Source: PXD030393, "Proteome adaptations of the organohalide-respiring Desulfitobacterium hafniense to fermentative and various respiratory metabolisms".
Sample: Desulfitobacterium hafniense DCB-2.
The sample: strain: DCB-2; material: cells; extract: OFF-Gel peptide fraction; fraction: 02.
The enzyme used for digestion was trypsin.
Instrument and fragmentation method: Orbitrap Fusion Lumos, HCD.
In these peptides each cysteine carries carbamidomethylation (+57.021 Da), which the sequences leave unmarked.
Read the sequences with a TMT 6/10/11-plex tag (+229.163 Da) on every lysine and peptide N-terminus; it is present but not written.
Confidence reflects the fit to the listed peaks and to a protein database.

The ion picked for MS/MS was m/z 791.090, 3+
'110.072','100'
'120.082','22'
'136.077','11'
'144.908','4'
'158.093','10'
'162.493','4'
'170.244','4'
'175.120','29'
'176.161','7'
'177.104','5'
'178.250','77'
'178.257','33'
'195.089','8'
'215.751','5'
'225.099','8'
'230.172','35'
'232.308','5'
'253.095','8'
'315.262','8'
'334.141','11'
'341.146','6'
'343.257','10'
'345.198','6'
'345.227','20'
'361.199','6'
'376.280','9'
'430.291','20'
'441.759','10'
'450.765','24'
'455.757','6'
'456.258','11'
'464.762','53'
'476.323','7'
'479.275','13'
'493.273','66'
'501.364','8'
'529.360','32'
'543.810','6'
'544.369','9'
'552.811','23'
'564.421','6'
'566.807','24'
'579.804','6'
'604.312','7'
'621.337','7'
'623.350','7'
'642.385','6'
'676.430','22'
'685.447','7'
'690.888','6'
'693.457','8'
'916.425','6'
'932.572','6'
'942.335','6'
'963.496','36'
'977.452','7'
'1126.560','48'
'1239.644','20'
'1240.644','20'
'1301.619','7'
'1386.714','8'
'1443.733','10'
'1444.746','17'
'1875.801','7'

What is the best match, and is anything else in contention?
ISVFDHGFLYGDGIFEGIR (very strong)

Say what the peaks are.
{"imm(H)": 110.072, "b7²⁺": 493.273, "b6²⁺": 464.762, "y10": 1126.560, "y9": 963.496, "intact tag": 230.172, "b3": 529.360, "y1": 175.120, "b8²⁺": 566.807, "imm(F)": 120.082, "b4": 676.430, "b2": 430.291, "y3": 345.227, "y11 isotope": 1240.644, "y11": 1239.644, "y13 isotope": 1444.746, "y4-H2O": 456.258, "imm(Y)": 136.077, "int FEG": 334.141, "y13": 1443.733, "b1": 343.257, "y1-NH3": 158.093, "int DH": 253.095, "y12": 1386.714, "int HG": 195.089, "int DH-CO": 225.099, "a3": 501.364, "a1": 315.262, "y5": 621.337, "y5-NH3": 604.312, "b9²⁺": 623.350, "b6-H2O²⁺": 455.757}

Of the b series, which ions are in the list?
b1, b2, b3, b4, b6, b7, b8 and b9.

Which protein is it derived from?
Branched-chain-amino-acid aminotransferase (ilvE, B8FU94), residues 19 to 37.

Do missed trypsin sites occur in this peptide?
None were missed.

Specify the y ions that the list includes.
y1, y3, y5, y9, y10, y11, y12 and y13.